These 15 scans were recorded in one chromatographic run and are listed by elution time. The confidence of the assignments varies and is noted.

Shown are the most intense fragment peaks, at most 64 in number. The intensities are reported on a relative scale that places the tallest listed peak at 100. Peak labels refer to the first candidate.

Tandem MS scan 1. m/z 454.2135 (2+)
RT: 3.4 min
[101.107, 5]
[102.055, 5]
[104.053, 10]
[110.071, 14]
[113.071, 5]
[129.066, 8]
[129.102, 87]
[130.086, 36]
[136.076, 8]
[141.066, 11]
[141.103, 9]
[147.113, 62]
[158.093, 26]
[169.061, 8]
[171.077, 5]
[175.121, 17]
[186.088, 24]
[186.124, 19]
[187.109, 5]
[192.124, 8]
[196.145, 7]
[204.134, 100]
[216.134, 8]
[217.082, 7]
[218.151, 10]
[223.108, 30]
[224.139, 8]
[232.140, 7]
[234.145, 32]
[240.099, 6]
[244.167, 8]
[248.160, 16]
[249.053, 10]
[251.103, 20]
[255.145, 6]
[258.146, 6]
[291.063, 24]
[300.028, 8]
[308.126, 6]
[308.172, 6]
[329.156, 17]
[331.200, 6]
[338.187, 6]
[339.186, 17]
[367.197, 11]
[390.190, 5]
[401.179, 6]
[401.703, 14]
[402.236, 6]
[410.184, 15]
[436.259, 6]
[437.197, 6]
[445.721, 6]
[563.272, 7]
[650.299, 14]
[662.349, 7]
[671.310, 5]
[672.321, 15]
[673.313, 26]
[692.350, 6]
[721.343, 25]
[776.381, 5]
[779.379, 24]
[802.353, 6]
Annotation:
  147.113 y1
  218.151 y2
  563.272 y5
  650.299 y6
  721.343 y7
  186.088 b2
  129.102 y1-H2O
  130.086 y1-NH3
  169.061 b2-NH3
  240.099 b3-NH3
  158.093 a2
  101.107 Imm-K
  102.055 Imm-E
Proposed peptide: NAASSEEAK selected as M+1
Conf.: 0.99
Cleavages seen: 5 of 8; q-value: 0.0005; Taxon: Homo sapiens; Stretches of unproven order: N1-A2, S5-E7

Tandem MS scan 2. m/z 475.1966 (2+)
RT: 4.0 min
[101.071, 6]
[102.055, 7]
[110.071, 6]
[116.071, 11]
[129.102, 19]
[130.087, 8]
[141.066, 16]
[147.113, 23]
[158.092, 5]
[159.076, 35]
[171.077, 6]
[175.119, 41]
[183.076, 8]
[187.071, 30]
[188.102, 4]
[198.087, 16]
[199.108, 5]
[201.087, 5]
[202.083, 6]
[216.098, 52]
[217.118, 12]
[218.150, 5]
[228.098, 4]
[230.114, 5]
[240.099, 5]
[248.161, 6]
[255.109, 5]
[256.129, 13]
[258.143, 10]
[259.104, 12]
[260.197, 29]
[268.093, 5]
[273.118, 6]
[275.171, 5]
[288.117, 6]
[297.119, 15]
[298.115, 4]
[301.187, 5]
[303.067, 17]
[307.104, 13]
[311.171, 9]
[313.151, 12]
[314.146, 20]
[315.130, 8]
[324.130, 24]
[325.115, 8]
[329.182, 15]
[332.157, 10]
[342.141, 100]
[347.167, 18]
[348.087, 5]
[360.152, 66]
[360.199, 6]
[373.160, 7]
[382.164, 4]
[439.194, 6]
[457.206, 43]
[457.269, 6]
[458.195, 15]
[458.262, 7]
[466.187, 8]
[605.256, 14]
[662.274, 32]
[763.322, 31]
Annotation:
  175.119 y1
  347.167 y3
  605.256 y5
  662.274 y6
  763.322 y7
  382.164 y7++
  187.071 b2
  288.117 b3
  158.092 y1-NH3
  273.118 y2-NH3
  458.195 y4-H2O
  373.160 y7-H2O++
  159.076 a2
  466.187 parent-H2O++
  102.055 Imm-E
Proposed peptide: GETGEQ[Deamidated]GDR
Conf.: 0.95
Cleavages seen: 5 of 8; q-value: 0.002; Stretches of unproven order: G1-E2, E5-Q6, G7-D8

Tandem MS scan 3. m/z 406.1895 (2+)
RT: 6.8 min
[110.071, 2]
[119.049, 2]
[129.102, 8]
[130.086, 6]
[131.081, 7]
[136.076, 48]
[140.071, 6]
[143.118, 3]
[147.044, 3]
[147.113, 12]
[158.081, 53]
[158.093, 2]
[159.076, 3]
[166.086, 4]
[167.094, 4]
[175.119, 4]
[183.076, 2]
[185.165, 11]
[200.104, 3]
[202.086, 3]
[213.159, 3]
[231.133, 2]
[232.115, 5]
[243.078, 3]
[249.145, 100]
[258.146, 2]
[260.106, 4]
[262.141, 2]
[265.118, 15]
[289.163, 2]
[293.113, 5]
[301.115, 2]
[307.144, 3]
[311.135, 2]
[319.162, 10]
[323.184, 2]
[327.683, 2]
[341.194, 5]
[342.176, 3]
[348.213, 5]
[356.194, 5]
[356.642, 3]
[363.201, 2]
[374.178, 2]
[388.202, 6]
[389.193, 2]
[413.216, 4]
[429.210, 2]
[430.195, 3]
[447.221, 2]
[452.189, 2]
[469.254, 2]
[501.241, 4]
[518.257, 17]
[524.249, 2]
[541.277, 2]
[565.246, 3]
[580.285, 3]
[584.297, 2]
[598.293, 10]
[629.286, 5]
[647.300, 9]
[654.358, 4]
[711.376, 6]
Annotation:
  147.113 y1
  262.141 y2
  319.162 y3
  447.221 y4
  518.257 y5
  647.300 y6
  293.113 b2
  129.102 y1-H2O
  130.086 y1-NH3
  429.210 y4-H2O
  430.195 y4-NH3
  629.286 y6-H2O
  265.118 a2
  301.115 internal QGD
  136.076 Imm-Y
Proposed peptide: YEAQGDK selected as M+1
Conf.: 0.90
Cleavages seen: 6 of 6; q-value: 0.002; Stretches of unproven order: none

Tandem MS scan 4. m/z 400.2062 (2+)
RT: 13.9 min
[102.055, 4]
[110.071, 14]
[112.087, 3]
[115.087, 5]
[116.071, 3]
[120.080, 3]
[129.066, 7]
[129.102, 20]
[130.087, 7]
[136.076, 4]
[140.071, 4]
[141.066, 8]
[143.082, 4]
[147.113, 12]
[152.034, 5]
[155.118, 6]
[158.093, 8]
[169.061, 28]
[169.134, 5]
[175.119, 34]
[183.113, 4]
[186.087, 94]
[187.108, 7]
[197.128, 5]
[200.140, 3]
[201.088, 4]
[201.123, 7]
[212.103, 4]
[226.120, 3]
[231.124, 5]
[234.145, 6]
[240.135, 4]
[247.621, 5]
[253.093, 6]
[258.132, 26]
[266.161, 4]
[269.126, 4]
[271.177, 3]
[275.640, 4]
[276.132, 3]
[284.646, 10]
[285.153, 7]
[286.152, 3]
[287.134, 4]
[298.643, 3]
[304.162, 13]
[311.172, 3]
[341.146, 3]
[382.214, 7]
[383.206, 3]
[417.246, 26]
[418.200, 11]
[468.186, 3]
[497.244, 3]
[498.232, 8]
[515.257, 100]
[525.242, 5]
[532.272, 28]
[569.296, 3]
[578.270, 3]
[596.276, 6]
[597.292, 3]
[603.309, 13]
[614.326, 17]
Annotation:
  175.119 y1
  304.162 y2
  418.200 y4
  515.257 y5
  258.132 y5++
  614.326 y6
  186.087 b2
  285.153 b3
  286.152 y2-H2O
  287.134 y2-NH3
  497.244 y5-H2O
  498.232 y5-NH3
  169.061 b2-NH3
  158.093 a2
  169.134 internal VP-CO
  197.128 internal VP
  212.103 internal PGG
  311.172 internal VPGG
  341.146 internal PGGE
  102.055 Imm-E
  112.087 Imm-R-NH3
Proposed peptide: GQVPGGER
Conf.: 0.75

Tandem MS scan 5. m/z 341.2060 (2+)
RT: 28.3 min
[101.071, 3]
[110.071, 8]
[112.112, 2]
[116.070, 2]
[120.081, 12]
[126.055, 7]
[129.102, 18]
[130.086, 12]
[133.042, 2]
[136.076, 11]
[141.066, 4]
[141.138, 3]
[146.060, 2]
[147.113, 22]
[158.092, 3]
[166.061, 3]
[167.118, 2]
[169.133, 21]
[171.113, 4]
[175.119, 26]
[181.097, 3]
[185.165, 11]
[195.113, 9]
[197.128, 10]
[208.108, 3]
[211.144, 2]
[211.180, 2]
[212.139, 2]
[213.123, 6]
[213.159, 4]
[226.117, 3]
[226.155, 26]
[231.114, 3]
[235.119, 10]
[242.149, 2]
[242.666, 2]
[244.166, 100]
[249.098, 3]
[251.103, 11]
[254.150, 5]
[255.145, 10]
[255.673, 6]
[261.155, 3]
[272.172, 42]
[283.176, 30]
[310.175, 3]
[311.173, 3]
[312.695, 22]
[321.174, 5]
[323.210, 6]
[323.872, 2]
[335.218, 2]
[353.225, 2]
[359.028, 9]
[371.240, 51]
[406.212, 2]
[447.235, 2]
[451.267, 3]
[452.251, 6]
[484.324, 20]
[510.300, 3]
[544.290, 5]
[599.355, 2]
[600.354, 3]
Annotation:
  175.119 y1
  272.172 y2
  371.240 y3
  484.324 y4
  242.666 y4++
  312.695 y6++
  311.173 b4
  158.092 y1-NH3
  255.145 y2-NH3
  283.176 a4
  254.150 internal GT[Dehydrated]I
Proposed peptide: GGT[Dehydrated]IVPR
Conf.: 0.85
Cleavages seen: 5 of 6; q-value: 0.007; Stretches of unproven order: G2-T3

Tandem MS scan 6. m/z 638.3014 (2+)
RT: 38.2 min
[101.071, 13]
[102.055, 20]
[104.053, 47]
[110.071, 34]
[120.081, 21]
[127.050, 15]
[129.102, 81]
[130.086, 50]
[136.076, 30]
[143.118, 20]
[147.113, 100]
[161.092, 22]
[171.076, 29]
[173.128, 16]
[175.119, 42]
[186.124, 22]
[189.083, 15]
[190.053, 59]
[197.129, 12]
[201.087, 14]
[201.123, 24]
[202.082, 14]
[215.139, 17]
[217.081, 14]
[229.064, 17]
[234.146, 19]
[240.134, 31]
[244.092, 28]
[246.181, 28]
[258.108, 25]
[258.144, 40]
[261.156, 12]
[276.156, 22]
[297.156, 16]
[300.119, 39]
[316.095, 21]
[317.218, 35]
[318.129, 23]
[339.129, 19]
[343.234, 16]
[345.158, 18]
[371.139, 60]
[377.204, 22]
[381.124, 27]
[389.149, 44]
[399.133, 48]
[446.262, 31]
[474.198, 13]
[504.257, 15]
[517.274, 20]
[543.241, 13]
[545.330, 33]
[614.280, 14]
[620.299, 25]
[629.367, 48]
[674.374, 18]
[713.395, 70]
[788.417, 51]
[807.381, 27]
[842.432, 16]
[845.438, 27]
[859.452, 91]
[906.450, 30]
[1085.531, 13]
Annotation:
  147.113 y1
  246.181 y2
  317.218 y3
  446.262 y4
  545.330 y5
  674.374 y6
  788.417 y7
  859.452 y8
  229.064 b2
  316.095 b3
  129.102 y1-H2O
  130.086 y1-NH3
  842.432 y8-NH3
  399.133 b4-H2O
  102.055 Imm-E
  104.053 Imm-M
Proposed peptide: MD[Dehydrated]STANEVEAVK
Conf.: 0.85
Cleavages seen: 10 of 11; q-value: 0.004; Stretches of unproven order: M1-D2

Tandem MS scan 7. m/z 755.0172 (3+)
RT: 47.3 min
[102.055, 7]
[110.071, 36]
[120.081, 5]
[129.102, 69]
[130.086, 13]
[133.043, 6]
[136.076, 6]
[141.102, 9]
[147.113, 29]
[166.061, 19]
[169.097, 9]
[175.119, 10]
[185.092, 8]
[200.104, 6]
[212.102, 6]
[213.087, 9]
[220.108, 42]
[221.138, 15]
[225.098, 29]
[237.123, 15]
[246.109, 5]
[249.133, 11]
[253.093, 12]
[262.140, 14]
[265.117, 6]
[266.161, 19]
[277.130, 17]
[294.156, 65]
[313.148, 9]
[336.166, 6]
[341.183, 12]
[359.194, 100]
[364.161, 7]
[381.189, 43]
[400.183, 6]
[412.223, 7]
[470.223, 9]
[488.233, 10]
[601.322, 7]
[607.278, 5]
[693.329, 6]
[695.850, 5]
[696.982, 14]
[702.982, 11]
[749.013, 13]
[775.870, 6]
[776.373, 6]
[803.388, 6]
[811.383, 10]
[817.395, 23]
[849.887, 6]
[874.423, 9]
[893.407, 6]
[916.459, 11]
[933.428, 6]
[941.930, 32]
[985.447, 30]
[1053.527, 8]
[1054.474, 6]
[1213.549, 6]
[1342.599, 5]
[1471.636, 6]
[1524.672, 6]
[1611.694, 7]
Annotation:
  147.113 y1
  262.140 y2
  359.194 y3
  488.233 y4
  601.322 y5
  817.395 y7
  916.459 y8
  1053.527 y9
  1213.549 y10
  607.278 y10++
  1342.599 y11
  1471.636 y12
  849.887 y15++
  893.407 y16++
  941.930 y17++
  985.447 y18++
  702.982 y19+++
  294.156 b2
  381.189 b3
  693.329 b7
  130.086 y1-NH3
  341.183 y3-H2O
  470.223 y4-H2O
  933.428 y17-NH3++
  129.102 a1
  266.161 a2
  749.013 parent-H2O+++
  185.092 internal SP
  213.087 internal PD
  225.098 internal HS
  313.148 internal PSGA
  412.223 internal PSGAV
  102.055 Imm-E
  110.071 Imm-H
  133.043 Imm-C(cam)
Proposed peptide: [Carbamidomethyl]-VHSPSGAVEEC[Carbamidomethyl]HVSELEPDK
Conf.: 0.65
Alternative assignments: VH[Carbamidomethyl]SPSGAVEEC[Carbamidomethyl]HVSELEPDK 0.10
The fragments leave the site open.

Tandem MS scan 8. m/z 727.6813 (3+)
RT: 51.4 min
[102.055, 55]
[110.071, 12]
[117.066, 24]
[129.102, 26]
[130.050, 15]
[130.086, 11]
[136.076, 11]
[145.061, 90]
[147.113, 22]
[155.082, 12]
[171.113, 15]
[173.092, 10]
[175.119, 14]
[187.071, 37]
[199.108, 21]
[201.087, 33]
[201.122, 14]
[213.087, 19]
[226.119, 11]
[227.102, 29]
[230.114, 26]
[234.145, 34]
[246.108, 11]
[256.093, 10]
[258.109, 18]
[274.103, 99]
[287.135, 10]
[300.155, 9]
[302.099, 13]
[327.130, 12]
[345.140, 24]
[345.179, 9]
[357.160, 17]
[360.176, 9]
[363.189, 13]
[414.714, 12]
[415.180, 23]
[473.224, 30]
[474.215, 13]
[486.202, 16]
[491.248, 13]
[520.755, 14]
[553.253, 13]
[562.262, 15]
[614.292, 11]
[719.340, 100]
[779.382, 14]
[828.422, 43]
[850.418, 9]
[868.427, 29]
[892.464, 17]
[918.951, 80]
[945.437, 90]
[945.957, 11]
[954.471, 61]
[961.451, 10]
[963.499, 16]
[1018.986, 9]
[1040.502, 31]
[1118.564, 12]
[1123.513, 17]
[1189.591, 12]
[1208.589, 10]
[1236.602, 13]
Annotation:
  147.113 y1
  234.145 y2
  363.189 y3
  491.248 y4
  719.340 y6
  360.176 y6++
  945.437 y8
  473.224 y8++
  868.427 y16++
  918.951 y17++
  954.471 y18++
  1018.986 y19++
  145.061 b2
  274.103 b3
  345.140 b4
  1123.513 b12
  562.262 b12++
  1236.602 b13
  129.102 y1-H2O
  130.086 y1-NH3
  345.179 y3-H2O
  173.092 y3-H2O++
  474.215 y4-NH3
  1040.502 y9-H2O
  520.755 y9-H2O++
  945.957 y18-NH3++
  256.093 b3-H2O
  327.130 b4-H2O
  553.253 b12-H2O++
  117.066 a2
  246.108 a3
  187.071 internal GE
  199.108 internal PE-CO
  201.087 internal EA
  226.119 internal PQ
  227.102 internal PE
  230.114 internal QE-CO
  258.109 internal QE
  357.160 internal PMQ
  486.202 internal EPMQ
  102.055 Imm-E
Proposed peptide: SGEATD[Dehydrated]GARPQALPEPMQESK
Conf.: 0.80

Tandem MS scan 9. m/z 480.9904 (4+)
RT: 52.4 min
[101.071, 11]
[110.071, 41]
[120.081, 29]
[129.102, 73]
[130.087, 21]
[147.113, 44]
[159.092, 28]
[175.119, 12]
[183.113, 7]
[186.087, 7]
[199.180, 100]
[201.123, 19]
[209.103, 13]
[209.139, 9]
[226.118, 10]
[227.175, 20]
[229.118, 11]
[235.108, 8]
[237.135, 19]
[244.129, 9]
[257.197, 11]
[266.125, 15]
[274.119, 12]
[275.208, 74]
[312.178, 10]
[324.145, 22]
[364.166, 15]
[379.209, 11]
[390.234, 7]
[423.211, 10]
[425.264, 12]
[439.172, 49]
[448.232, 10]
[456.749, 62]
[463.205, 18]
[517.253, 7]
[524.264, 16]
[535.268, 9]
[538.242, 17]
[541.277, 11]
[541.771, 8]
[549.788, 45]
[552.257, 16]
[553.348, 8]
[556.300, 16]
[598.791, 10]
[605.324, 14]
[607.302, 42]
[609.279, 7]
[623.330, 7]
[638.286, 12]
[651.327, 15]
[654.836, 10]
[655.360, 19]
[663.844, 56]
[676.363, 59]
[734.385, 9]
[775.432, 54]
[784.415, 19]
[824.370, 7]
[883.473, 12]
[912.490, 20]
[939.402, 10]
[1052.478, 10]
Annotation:
  175.119 y1
  312.178 y2
  425.264 y3
  556.300 y4
  784.415 y6
  883.473 y7
  209.103 b2
  266.125 b3
  379.209 b4
  448.232 b5-H2O
  535.268 b6-H2O
  101.071 Imm-Q
  110.071 Imm-H
Proposed peptide: AHGISSQGN[Deamidated]GQVEVMLHR
Conf.: 0.80
Alternative assignments: AHGISSQ[Deamidated]GNGQVEVMLHR 0.05
Taxon: Homo sapiens

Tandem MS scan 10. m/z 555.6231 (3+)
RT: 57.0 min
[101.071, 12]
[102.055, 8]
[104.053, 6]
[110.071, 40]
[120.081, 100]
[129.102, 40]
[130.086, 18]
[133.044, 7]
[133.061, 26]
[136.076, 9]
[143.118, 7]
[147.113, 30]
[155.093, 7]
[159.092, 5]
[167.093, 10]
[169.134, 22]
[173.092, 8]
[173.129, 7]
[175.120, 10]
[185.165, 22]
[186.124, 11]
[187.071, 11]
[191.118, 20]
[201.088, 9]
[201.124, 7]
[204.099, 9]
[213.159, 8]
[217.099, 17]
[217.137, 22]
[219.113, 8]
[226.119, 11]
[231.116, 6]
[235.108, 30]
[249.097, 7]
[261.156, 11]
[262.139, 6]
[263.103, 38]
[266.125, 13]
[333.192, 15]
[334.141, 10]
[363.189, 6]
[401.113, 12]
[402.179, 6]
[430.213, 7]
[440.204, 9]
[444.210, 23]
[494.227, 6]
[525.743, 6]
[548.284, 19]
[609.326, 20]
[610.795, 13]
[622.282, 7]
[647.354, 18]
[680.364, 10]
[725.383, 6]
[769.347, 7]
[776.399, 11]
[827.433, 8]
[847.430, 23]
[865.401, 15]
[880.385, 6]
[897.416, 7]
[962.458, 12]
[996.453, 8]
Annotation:
  147.113 y1
  261.156 y2
  266.125 b2
  444.210 b7++
  525.743 b8++
  610.795 b10++
  129.102 y1-H2O
  130.086 y1-NH3
  249.097 b2-NH3
  101.071 Imm-Q
  110.071 Imm-H
  136.076 Imm-Y
Proposed peptide: HQAQIDH[Carbamidomethyl]YLGLANK
Conf.: 0.35

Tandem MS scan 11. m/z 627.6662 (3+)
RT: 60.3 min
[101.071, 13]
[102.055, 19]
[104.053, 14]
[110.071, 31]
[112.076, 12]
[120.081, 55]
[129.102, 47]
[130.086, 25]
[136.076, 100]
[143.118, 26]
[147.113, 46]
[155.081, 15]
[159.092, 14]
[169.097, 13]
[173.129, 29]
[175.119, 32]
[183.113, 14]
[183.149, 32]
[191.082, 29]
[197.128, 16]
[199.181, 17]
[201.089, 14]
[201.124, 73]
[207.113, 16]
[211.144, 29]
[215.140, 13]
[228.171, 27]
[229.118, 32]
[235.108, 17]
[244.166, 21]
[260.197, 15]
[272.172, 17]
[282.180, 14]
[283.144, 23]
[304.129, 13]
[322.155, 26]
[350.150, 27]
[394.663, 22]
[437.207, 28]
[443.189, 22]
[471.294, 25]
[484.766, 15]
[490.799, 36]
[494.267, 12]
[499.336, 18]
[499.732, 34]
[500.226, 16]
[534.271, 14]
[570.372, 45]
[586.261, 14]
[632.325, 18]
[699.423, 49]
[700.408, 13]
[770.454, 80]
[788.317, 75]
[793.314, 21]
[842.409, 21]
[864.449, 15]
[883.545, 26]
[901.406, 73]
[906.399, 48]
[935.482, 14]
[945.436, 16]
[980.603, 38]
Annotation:
  147.113 y1
  244.166 y2
  499.336 y4
  570.372 y5
  699.423 y6
  770.454 y7
  883.545 y8
  980.603 y9
  490.799 y9++
  788.317 b7
  394.663 b7++
  901.406 b8
  499.732 b9++
  129.102 y1-H2O
  130.086 y1-NH3
  282.180 internal PLA
  101.071 Imm-Q
  102.055 Imm-E
Proposed peptide: SN[Deamidated]GREQDLPLAEAVRPK
Conf.: 0.80
Alternative assignments: SNGREQ[Deamidated]DLPLAEAVRPK 0.05
The fragments leave the site open.
Taxon: Homo sapiens

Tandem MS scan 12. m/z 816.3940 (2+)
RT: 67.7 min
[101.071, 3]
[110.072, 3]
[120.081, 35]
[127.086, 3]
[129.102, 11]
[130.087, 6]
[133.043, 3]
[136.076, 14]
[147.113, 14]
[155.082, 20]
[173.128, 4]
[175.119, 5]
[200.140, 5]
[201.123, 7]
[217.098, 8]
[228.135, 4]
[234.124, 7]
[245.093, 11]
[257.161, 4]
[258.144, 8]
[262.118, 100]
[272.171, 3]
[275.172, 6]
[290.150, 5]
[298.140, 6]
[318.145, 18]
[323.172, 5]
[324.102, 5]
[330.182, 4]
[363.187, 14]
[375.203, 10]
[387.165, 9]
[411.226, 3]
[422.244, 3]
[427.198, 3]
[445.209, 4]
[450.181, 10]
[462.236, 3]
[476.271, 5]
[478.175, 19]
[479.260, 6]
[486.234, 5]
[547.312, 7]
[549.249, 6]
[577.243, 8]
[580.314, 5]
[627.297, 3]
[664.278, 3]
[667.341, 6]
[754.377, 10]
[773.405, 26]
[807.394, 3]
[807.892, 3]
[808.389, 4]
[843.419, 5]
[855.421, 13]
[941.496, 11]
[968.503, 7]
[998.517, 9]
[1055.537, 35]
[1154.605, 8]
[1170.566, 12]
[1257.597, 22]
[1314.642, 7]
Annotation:
  147.113 y1
  275.172 y2
  422.244 y3
  479.260 y4
  580.314 y5
  667.341 y6
  754.377 y7
  855.421 y8
  968.503 y9
  1055.537 y10
  1154.605 y11
  1314.642 y12
  155.082 b2
  318.145 b3
  478.175 b4
  577.243 b5
  664.278 b6
  129.102 y1-H2O
  130.087 y1-NH3
  257.161 y2-H2O
  258.144 y2-NH3
  462.236 y4-NH3
  127.086 a2
  290.150 a3
  450.181 a4
  549.249 a5
  173.128 internal SL-CO
  201.123 internal SL
  324.102 internal YC[Carbamidomethyl]
  101.071 Imm-Q
  120.081 Imm-F
  133.043 Imm-C(cam)
  136.076 Imm-Y
Proposed peptide: PGYC[Carbamidomethyl]VSLTSSTGFQK
Conf.: 0.99
Cleavages seen: 13 of 14; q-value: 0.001; Taxon: Homo sapiens; Stretches of unproven order: P1-G2

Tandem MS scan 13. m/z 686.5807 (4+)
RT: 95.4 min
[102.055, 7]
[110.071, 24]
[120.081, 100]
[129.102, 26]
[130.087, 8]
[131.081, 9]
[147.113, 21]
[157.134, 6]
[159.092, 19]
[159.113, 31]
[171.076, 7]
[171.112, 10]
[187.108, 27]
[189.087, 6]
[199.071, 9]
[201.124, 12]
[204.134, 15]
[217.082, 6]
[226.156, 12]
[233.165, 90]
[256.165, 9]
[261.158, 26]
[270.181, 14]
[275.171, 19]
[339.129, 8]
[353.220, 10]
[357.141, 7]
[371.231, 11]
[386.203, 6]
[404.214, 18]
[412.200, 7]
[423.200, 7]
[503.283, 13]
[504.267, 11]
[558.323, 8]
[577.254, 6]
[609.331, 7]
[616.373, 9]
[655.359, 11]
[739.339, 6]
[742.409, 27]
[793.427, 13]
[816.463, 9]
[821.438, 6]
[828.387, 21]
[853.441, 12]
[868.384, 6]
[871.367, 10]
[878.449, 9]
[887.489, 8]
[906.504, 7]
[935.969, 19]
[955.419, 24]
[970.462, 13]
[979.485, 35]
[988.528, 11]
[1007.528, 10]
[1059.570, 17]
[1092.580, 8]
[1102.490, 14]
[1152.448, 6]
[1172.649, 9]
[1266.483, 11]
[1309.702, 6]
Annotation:
  147.113 y1
  131.081 y2++
  558.323 y5
  742.409 y7
  1007.528 y9
  504.267 y9++
  609.331 y11++
  261.158 b2
  828.387 b22+++
  129.102 y1-H2O
  130.087 y1-NH3
  853.441 y8-NH3
  233.165 a2
  201.124 internal SL
  102.055 Imm-E
  110.071 Imm-H
  120.081 Imm-F
  159.092 Imm-W
Proposed peptide: FIVD[Dehydrated]GWHEMDAENPLHQPSPSLNK
Conf.: 0.15
Alternative assignments: FIVDGWHEMD[Dehydrated]AENPLHQPSPSLNK 0.15
The fragments leave the site open.

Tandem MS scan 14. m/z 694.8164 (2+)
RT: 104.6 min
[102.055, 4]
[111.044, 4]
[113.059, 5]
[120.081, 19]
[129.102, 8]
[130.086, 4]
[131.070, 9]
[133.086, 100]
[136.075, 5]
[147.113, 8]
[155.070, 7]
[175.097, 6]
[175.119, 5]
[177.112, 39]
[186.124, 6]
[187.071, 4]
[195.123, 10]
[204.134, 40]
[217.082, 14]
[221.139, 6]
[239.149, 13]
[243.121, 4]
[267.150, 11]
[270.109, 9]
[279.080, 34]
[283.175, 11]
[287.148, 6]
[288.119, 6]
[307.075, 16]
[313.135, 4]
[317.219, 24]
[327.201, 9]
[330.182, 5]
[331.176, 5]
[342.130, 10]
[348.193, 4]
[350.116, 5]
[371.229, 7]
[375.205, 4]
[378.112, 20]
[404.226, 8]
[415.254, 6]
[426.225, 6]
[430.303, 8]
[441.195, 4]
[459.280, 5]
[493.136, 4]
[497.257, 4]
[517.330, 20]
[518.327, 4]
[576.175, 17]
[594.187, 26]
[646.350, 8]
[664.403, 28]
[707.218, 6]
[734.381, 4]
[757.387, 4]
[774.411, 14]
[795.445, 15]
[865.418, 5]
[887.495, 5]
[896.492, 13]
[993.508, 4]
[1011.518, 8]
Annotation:
  147.113 y1
  204.134 y2
  317.219 y3
  430.303 y4
  517.330 y5
  664.403 y6
  795.445 y7
  896.492 y8
  1011.518 y9
  307.075 b2
  378.112 b3
  493.136 b4
  594.187 b5
  129.102 y1-H2O
  130.086 y1-NH3
  186.124 y2-H2O
  993.508 y9-H2O
  497.257 y9-H2O++
  576.175 b5-H2O
  707.218 b6-H2O
  279.080 a2
  350.116 a3
  187.071 internal AD
  217.082 internal DT
  270.109 internal ADT-H2O
  288.119 internal ADT
  330.182 internal FSL-H2O
  348.193 internal FSL
  371.229 internal SLLG
  120.081 Imm-F
  136.075 Imm-Y
Proposed peptide: C[Pyro-carbamidomethyl]YADTMFSLLGK
Conf.: 0.75

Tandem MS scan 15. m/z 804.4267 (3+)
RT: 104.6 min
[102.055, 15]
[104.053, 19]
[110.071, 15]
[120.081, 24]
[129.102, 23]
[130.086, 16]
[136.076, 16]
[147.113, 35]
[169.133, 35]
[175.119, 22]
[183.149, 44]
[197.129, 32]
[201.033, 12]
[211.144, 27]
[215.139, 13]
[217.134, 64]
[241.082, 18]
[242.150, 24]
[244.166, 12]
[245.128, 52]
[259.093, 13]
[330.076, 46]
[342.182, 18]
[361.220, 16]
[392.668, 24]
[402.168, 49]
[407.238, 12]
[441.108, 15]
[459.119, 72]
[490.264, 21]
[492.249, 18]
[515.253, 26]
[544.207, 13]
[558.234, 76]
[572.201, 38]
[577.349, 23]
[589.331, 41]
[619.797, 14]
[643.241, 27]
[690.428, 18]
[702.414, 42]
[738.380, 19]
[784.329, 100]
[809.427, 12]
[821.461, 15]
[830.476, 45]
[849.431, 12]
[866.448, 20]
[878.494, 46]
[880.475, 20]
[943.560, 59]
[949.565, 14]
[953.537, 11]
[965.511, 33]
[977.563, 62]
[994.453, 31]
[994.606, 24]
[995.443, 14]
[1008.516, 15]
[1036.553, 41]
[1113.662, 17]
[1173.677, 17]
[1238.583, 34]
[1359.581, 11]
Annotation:
  147.113 y1
  558.234 y5
  784.329 y7
  392.668 y7++
  994.453 y9
  1238.583 y11
  619.797 y11++
  407.238 b4
  577.349 b6
  690.428 b7
  821.461 b8
  878.494 b9
  977.563 b10
  1173.677 b12
  129.102 y1-H2O
  130.086 y1-NH3
  965.511 y18-H2O++
  949.565 a10
  342.182 internal PFP
  102.055 Imm-E
  104.053 Imm-M
  110.071 Imm-H
  120.081 Imm-F
Proposed peptide: AVVHGILMGVPVPFPIPEPD[Dehydrated]GC[Carbamidomethyl]K
Conf.: 0.85
Cleavages seen: 11 of 22; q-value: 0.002; Taxon: Homo sapiens; Stretches of unproven order: A1-H4, G5-I6, P11-V12, P13-F14, P15-I16, P17-E18, P19-C22

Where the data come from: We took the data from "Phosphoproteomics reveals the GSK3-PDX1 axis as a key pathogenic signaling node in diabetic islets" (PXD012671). Species in the dataset: Homo sapiens and Mus musculus. The study maps proteome and phosphoproteome remodeling in pancreatic islets of obese diabetic mice versus controls and in human islets chronically exposed to high glucose, to identify signaling nodes such as GSK3-PDX1 that control insulin secretion. Only one human islet run is present here. Experimental condition: material: pancreatic islets. Proteins were digested with trypsin. The measurements used Q Exactive as the mass spectrometer and HCD for fragmentation.